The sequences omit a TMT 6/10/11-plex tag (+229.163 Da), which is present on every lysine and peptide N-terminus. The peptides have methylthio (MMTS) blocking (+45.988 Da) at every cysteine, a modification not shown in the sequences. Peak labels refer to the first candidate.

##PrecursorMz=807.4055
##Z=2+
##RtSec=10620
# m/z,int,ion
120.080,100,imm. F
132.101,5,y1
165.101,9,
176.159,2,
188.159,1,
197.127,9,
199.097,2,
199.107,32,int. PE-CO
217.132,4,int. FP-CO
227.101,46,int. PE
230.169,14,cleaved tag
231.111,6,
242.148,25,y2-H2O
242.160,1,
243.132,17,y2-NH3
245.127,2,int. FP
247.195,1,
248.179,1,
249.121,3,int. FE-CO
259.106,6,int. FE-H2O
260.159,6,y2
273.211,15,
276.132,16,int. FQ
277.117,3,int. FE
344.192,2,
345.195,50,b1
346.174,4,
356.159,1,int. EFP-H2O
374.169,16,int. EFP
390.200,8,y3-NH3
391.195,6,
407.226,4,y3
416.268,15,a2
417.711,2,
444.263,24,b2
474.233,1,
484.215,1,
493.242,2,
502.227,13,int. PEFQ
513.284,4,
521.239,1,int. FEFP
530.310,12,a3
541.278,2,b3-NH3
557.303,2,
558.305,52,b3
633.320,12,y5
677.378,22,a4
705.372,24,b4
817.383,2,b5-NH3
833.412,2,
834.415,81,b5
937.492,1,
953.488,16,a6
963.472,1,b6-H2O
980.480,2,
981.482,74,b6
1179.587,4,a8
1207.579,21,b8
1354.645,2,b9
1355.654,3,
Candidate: DVNFEFPEFQL (near certain)
PTMs: only the fixed ones
Monoisotopic mass: 1612.7976 Da
Mass error: -0.7 ppm
Cleavages seen: 9 of 10
Measured neutral mass: 1612.796 Da
Residues the ladder does not order: P7-E8

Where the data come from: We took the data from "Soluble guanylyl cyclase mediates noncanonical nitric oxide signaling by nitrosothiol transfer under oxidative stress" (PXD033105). The study covers Mus musculus and Rattus norvegicus. The digest was prepared with trypsin. The mass spectrometer was Q Exactive HF.